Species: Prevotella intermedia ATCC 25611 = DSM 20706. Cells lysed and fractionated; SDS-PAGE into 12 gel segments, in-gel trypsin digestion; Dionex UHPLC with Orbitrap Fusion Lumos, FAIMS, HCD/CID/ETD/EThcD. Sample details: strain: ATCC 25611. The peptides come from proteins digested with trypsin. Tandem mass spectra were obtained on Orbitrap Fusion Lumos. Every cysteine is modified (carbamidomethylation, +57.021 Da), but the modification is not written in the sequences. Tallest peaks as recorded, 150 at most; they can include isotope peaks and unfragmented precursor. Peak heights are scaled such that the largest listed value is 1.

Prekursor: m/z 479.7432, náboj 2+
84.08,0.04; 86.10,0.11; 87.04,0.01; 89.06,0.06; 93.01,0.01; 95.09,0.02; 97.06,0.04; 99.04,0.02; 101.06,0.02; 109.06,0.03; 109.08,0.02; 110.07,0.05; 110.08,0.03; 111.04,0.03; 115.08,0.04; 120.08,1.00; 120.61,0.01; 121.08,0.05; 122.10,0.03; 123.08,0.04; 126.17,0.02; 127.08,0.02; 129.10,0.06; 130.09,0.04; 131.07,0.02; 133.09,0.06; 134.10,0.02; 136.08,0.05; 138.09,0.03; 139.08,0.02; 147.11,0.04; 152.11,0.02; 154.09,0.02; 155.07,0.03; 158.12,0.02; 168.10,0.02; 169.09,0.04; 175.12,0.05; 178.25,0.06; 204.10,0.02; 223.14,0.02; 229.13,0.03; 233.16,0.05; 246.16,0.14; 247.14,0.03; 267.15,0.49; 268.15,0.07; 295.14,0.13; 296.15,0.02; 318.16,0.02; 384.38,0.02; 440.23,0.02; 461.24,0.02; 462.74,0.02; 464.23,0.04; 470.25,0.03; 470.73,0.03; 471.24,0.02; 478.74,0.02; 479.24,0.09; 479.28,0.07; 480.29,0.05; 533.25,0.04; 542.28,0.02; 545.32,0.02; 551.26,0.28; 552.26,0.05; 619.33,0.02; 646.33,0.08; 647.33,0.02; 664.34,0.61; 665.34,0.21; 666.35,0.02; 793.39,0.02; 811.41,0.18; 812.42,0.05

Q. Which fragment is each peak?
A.
mz,ion
175.12,y1
246.16,y2
464.23,y3
551.26,y4
664.34,y5
811.41,y6
295.14,b2
229.13,y2-NH3
533.25,y4-H2O
646.33,y5-H2O
793.39,y6-H2O
267.15,a2
86.10,L/I immonium
120.08,F immonium
121.08,F immonium 13C
268.15,a2 13C
296.15,b2 13C
552.26,y4 13C
665.34,y5 13C
666.35,y5 13C2
812.42,y6 13C

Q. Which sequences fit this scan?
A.
* FFLSW[Dioxidation]AR, 0.90